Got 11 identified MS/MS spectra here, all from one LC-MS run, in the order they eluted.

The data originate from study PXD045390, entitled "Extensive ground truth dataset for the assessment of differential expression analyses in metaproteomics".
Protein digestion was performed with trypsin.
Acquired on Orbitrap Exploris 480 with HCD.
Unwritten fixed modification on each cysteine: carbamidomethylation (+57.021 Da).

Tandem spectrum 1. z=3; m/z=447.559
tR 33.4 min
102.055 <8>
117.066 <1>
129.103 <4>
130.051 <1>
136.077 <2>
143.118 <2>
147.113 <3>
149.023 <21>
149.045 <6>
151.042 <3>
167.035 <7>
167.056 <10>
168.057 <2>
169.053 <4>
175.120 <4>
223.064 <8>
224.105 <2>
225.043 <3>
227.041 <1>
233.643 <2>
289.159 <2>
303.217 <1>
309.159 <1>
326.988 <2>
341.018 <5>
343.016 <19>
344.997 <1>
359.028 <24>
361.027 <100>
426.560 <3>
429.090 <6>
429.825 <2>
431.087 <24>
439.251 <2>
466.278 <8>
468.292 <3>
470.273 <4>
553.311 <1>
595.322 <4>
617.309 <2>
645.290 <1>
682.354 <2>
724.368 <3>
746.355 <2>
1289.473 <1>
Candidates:
1. LRAEM[Oxidation]EEYKR (confidence 90%)
Labelled peaks: [(102.055, "imm E"), (136.077, "imm Y"), (175.120, "y1"), (233.643, "y3(2+)"), (289.159, "y4-H2O(2+)"), (303.217, "y2"), (309.159, "b5(2+)"), (466.278, "y3"), (470.273, "b4"), (553.311, "b5-CH4SO"), (595.322, "y4"), (617.309, "b5"), (682.354, "b6-CH4SO"), (724.368, "y5"), (746.355, "b6")]

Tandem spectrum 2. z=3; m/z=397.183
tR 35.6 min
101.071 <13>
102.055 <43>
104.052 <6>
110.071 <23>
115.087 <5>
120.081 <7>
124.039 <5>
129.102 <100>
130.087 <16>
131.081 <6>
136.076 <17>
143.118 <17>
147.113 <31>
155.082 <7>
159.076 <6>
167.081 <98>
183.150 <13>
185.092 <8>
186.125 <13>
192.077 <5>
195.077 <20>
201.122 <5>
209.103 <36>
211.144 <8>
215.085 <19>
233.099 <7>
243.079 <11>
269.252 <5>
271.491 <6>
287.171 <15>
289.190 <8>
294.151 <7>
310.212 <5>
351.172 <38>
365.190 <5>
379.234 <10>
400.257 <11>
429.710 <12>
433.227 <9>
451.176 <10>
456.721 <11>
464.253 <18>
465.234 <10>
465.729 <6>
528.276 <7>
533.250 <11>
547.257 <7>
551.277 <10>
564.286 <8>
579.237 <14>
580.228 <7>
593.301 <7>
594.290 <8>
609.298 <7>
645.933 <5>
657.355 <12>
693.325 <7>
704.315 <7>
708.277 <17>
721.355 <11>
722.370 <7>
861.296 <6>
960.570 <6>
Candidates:
1. EMAHQELGM[Oxidation]K (confidence 99%)
Labelled peaks: [(101.071, "imm Q"), (102.055, "a1"), (104.052, "imm M"), (110.071, "imm H"), (129.102, "y1-H2O"), (130.087, "y1-NH3"), (147.113, "y1"), (233.099, "a2"), (243.079, "b2-H2O"), (287.171, "y3-CH4SO"), (294.151, "y2"), (351.172, "y3"), (400.257, "y4-CH4SO"), (429.710, "y7(2+)"), (451.176, "b4-H2O"), (456.721, "y8-NH3(2+)"), (464.253, "y4"), (465.234, "y8(2+)"), (579.237, "b5-H2O"), (580.228, "b5-NH3"), (593.301, "y5"), (657.355, "y6-CH4SO"), (704.315, "y6-NH3"), (708.277, "b6-H2O"), (721.355, "y6")]

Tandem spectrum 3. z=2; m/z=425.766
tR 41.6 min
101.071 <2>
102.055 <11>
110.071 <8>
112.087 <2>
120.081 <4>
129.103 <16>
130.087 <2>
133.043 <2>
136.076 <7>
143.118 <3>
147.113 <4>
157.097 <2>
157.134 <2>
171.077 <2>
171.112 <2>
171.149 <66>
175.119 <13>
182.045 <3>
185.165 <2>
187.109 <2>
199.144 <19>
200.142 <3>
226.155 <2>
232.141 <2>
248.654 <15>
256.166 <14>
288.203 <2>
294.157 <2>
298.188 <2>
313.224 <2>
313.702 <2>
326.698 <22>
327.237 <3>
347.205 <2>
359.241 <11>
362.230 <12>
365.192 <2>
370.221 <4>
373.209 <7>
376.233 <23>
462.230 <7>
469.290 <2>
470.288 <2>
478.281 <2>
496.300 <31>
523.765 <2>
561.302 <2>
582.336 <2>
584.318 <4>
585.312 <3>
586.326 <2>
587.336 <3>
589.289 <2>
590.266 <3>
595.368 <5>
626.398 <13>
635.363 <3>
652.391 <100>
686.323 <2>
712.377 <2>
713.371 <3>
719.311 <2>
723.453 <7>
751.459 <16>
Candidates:
1. VVGVHALR (confidence 99%)
Labelled peaks: [(110.071, "imm H"), (112.087, "imm R-NH3"), (129.103, "int VG-CO"), (157.097, "int VG"), (171.149, "a2"), (175.119, "y1"), (199.144, "b2"), (248.654, "y4(2+)"), (256.166, "b3"), (288.203, "y2"), (294.157, "int GVH"), (298.188, "y5(2+)"), (326.698, "y6(2+)"), (359.241, "y3"), (365.192, "int GVHA"), (376.233, "y7(2+)"), (496.300, "y4"), (595.368, "y5"), (635.363, "y6-NH3"), (652.391, "y6"), (751.459, "y7")]
Likely interfering peptide: RGGVVDQVDATR (3+), giving y3 347.205, b4 370.221, y4 462.230, b5 469.290, y5 561.302, b6 584.318, b7 712.377

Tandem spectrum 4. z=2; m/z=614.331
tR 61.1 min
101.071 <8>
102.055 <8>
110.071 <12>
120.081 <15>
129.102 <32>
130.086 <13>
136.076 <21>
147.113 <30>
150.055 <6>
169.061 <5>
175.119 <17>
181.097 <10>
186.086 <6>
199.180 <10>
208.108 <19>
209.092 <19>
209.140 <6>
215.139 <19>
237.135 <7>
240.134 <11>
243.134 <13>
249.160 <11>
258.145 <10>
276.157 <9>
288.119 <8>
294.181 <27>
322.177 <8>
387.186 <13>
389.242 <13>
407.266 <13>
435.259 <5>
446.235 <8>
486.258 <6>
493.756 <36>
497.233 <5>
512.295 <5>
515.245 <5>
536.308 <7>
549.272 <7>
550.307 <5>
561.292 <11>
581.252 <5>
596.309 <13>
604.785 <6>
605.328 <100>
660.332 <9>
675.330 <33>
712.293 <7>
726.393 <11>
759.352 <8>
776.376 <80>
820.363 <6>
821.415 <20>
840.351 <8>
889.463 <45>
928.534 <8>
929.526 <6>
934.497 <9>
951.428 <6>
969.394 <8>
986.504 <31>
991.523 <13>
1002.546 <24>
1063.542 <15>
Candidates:
1. QPILTNGDLEK (confidence 99%)
Labelled peaks: [(101.071, "a1"), (102.055, "imm E"), (129.102, "y1-H2O"), (130.086, "y1-NH3"), (147.113, "y1"), (208.108, "b2-H2O"), (209.092, "b2-NH3"), (215.139, "int LT"), (243.134, "int LE"), (258.145, "y2-H2O"), (276.157, "y2"), (322.177, "b3-NH3"), (389.242, "y3"), (435.259, "b4-NH3"), (486.258, "y4-H2O"), (536.308, "b5-NH3"), (550.307, "y10(2+)"), (561.292, "y5"), (605.328, "precursor-H2O(2+)"), (675.330, "y6"), (759.352, "y7-NH3"), (776.376, "y7"), (821.415, "b8-H2O"), (889.463, "y8"), (934.497, "b9-H2O"), (1002.546, "y9"), (1063.542, "b10-H2O")]

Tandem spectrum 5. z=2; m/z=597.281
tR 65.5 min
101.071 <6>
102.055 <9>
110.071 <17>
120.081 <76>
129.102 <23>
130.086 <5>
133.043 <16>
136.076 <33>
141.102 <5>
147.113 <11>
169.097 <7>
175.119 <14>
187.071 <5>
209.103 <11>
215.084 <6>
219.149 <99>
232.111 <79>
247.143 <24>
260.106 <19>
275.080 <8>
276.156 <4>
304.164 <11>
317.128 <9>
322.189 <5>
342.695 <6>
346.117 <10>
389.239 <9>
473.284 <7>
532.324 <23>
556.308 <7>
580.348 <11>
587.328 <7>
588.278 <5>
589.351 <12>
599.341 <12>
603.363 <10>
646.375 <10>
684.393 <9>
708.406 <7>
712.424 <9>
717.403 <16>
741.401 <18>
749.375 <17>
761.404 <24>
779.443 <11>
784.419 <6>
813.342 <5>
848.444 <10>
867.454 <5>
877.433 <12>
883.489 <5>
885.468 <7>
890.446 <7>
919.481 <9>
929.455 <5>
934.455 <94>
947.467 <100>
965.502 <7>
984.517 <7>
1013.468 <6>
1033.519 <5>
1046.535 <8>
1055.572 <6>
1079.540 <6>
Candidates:
1. CVGCNAPLFR (confidence 99%)
Labelled peaks: [(120.081, "imm F"), (133.043, "a1"), (175.119, "y1"), (232.111, "a2"), (260.106, "b2"), (317.128, "b3"), (322.189, "y2"), (346.117, "int CNA"), (532.324, "y4"), (588.278, "precursor-H2O(2+)"), (603.363, "y5"), (717.403, "y6"), (877.433, "y7"), (934.455, "y8"), (1033.519, "y9")]
Likely interfering peptide: FVGEDGTVIEK (2+), giving y1 147.113, b2 247.143, y2 276.156, b3 304.164, y3 389.239, y5 589.351, y6 646.375, y7 761.404, y8 890.446, y9 947.467, y10 1046.535

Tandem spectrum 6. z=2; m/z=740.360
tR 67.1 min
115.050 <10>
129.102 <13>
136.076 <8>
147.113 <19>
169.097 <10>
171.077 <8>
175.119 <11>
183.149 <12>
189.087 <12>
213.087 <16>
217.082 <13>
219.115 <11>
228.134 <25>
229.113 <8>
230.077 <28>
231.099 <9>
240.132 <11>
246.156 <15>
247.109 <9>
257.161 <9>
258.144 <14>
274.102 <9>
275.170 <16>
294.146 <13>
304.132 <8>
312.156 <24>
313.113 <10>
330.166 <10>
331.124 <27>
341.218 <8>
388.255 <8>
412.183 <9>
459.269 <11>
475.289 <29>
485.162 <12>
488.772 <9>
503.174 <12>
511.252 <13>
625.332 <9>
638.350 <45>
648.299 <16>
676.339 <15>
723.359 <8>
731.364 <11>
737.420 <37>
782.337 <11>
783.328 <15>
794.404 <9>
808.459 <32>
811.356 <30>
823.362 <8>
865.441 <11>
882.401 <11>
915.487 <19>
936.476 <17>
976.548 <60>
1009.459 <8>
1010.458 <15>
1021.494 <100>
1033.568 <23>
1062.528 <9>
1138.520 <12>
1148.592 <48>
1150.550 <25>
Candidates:
1. ETVEPIYTADDAR (confidence 90%)
Labelled peaks: [(136.076, "imm Y"), (175.119, "y1"), (213.087, "b2-H2O"), (231.099, "b2"), (246.156, "y2"), (312.156, "b3-H2O"), (330.166, "b3"), (511.252, "y9(2+)"), (648.299, "y6"), (811.356, "y7"), (1021.494, "y9"), (1150.550, "y10")]

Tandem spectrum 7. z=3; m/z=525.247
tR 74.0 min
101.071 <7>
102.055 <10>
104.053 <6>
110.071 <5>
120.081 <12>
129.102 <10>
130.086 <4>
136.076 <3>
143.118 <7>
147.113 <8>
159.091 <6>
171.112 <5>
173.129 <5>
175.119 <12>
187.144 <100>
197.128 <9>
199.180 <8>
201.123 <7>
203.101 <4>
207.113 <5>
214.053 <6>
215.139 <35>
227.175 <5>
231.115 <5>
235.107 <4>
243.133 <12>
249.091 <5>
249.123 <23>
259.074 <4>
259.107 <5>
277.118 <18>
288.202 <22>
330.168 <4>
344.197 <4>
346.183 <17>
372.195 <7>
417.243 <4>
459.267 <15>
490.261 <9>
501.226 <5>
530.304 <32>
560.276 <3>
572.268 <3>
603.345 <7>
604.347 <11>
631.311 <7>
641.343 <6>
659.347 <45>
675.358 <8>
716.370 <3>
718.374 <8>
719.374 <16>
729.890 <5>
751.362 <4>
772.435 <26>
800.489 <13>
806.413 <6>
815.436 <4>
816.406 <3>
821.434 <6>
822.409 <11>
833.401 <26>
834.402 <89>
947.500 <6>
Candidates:
1. VAEHFDAEWNLDK (confidence 90%)
Labelled peaks: [(102.055, "imm E"), (110.071, "imm H"), (120.081, "imm F"), (129.102, "y1-H2O"), (130.086, "y1-NH3"), (143.118, "a2"), (147.113, "y1"), (159.091, "imm W"), (171.112, "b2"), (675.358, "y5")]
Likely interfering peptide: TLDDLSDIR (2+), giving y1 175.119, b2 215.139, y2 288.202, b3 330.168, y4 490.261, y5 603.345, y6 718.374, y7 833.401

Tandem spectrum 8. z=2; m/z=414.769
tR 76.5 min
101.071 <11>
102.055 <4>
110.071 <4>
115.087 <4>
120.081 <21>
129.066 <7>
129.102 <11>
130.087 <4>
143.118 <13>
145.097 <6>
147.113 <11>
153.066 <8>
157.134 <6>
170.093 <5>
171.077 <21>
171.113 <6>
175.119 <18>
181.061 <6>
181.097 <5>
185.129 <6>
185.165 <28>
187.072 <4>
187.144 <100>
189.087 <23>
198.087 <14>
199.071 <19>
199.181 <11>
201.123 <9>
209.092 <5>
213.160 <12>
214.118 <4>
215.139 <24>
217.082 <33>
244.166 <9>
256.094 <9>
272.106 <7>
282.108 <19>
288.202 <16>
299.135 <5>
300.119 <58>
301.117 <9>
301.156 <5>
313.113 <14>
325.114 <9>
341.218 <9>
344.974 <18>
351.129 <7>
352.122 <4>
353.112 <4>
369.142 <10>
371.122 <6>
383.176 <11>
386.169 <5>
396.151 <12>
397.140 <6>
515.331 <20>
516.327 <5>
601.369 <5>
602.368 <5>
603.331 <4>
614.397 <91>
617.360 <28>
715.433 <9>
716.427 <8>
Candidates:
1. TIVNLLR (confidence 90%)
Labelled peaks: [(175.119, "y1"), (187.144, "a2"), (215.139, "b2"), (288.202, "y2"), (341.218, "int NLL"), (515.331, "y4"), (614.397, "y5")]

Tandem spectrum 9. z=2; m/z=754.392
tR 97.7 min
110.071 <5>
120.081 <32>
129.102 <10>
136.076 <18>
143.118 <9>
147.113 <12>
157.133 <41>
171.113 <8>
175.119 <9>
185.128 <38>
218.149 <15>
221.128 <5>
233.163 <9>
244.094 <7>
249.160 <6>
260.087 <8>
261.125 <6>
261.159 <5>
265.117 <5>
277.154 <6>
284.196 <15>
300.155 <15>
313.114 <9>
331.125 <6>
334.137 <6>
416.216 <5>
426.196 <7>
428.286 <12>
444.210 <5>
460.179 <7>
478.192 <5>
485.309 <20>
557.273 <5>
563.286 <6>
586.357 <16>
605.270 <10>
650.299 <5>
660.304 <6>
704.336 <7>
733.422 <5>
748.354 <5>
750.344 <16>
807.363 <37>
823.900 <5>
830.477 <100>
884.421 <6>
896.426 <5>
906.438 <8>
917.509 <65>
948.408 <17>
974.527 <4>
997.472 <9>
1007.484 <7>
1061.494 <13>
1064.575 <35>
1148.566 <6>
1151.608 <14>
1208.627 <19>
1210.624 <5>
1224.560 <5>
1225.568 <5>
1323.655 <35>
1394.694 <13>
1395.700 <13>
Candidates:
1. IADGSFSPFTGPIAK (confidence 99%)
Labelled peaks: [(120.081, "imm F"), (129.102, "y1-H2O"), (147.113, "y1"), (157.133, "a2"), (185.128, "b2"), (218.149, "y2"), (244.094, "int ADG"), (260.087, "int DGS"), (300.155, "b3"), (331.125, "int ADGS"), (416.216, "a5"), (426.196, "b5-H2O"), (428.286, "y4"), (444.210, "b5"), (485.309, "y5"), (586.357, "y6"), (660.304, "b7-H2O"), (733.422, "y7"), (830.477, "y8"), (917.509, "y9"), (1064.575, "y10"), (1151.608, "y11"), (1208.627, "y12"), (1323.655, "y13"), (1394.694, "y14"), (1395.700, "y14 isotope")]

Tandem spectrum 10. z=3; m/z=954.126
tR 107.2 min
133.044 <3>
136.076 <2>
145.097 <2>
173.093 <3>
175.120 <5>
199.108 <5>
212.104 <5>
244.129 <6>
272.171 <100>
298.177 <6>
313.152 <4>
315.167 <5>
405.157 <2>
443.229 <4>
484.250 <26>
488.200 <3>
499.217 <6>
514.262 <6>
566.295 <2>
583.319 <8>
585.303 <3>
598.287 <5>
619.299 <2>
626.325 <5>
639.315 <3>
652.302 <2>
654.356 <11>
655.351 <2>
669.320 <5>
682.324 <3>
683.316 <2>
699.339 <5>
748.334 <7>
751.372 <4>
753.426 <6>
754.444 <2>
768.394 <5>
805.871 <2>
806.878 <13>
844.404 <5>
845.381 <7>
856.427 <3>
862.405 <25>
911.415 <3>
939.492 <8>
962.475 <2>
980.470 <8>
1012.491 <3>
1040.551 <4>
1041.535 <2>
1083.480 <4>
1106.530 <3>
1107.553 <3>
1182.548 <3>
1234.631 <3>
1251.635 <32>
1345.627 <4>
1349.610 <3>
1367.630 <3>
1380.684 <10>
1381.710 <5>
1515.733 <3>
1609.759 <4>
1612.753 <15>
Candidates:
1. TAAAQAANYPFCTIEPNTGEVAVPDPR (confidence 99%)
Labelled peaks: [(133.044, "imm C(cam)"), (136.076, "imm Y"), (145.097, "a2"), (173.093, "b2"), (175.120, "y1"), (212.104, "int PN"), (244.129, "b3"), (272.171, "y2"), (313.152, "int PNT"), (315.167, "b4"), (405.157, "int PFC"), (443.229, "b5"), (484.250, "y4"), (499.217, "int PNTGE"), (514.262, "b6"), (566.295, "y5-NH3"), (583.319, "y5"), (585.303, "b7"), (598.287, "int PNTGEV"), (626.325, "y12(2+)"), (654.356, "y6"), (682.324, "b8-NH3"), (699.339, "b8"), (748.334, "int PFCTIE"), (753.426, "y7"), (844.404, "b9-H2O"), (845.381, "b9-NH3"), (862.405, "b9"), (939.492, "y9"), (1040.551, "y10"), (1106.530, "b11"), (1251.635, "y12"), (1349.610, "b13-H2O"), (1367.630, "b13"), (1380.684, "y13"), (1609.759, "b15")]

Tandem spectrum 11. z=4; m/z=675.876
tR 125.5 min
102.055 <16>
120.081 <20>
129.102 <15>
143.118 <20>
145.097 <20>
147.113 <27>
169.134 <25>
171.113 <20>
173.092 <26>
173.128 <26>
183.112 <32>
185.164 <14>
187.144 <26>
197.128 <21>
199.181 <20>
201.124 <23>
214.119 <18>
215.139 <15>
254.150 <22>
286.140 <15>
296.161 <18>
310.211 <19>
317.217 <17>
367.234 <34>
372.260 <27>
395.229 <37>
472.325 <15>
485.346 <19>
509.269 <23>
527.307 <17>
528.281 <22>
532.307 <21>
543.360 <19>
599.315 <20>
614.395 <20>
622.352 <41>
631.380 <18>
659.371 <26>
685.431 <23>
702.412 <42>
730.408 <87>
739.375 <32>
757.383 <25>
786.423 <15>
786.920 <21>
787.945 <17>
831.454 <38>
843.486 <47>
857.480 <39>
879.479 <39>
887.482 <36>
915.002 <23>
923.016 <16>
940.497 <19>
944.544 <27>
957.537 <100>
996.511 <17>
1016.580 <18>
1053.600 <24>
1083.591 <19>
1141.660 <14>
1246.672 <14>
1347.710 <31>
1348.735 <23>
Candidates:
1. TALQNAASVASLLITTEAM[Oxidation]IAELPKK (confidence 99%)
Labelled peaks: [(102.055, "imm E"), (129.102, "y1-H2O"), (145.097, "a2"), (147.113, "y1"), (173.092, "b2"), (372.260, "y3"), (485.346, "y4"), (528.281, "b5"), (599.315, "b6"), (614.395, "y5"), (685.431, "y6"), (739.375, "b8-H2O"), (757.383, "b8"), (843.486, "y24(3+)"), (923.016, "y17(2+)"), (996.511, "b11-H2O"), (1016.580, "y9"), (1246.672, "y11"), (1347.710, "y12")]
Likely interfering peptide: VTAPM[Oxidation]IDILPVGDAAAIIAR (3+), giving b2 201.124, y4 472.325, y5 543.360, y9 857.480, y11 1053.600